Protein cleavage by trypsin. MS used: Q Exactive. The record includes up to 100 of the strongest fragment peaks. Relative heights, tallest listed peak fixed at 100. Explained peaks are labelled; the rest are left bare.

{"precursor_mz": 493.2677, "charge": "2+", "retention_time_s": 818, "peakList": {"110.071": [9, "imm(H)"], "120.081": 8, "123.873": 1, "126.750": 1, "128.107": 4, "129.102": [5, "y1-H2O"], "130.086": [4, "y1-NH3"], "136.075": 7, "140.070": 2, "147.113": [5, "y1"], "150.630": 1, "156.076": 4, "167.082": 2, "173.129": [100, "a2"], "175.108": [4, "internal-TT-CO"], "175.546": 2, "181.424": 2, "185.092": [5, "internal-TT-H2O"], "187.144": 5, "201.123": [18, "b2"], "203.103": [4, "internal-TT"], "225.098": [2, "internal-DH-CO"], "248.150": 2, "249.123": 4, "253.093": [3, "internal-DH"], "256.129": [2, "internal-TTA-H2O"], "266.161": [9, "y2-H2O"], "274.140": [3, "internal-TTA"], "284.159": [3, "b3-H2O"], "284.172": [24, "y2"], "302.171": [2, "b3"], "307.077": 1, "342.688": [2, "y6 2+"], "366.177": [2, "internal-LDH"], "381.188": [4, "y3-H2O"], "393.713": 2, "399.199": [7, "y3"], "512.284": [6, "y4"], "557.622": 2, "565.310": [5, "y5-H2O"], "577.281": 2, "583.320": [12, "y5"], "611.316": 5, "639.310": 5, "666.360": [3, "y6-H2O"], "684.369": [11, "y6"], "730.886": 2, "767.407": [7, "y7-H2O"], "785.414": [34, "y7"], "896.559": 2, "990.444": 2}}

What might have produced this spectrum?
SITTALDHK, confident

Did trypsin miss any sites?
None were missed.